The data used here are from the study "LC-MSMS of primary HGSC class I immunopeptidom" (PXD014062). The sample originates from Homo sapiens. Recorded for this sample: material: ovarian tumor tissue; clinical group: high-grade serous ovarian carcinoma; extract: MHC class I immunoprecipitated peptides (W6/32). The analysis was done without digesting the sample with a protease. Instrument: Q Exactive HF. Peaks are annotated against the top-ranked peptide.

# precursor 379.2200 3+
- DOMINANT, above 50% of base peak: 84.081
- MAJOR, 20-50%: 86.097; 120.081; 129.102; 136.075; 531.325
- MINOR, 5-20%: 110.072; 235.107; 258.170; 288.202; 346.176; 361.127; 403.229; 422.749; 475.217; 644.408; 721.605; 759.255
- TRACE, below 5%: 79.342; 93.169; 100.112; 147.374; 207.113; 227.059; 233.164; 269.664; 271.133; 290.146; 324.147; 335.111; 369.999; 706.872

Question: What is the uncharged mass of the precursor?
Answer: Evaluating 3 × (m/z − 1.00728) gives 1134.638 Da.

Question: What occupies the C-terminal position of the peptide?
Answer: Leucine or isoleucine (L/I).

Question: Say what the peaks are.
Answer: 288.202 y2 +RL, 403.229 y3 +D, 531.325 y4 +K, 644.408 y5 +L, 422.749 y7++ +AE, 346.176 b3-NH3, 475.217 b4-NH3, 84.081 imm. K-NH3, 86.097 imm. L/I, 136.075 imm. Y

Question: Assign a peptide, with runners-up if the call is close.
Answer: KYAELKDRL (99%)

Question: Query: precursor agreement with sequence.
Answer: The error is -1.4 ppm, given a calculated m/z of 379.2205.

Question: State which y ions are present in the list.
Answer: y2, y3, y4, y5 and y7.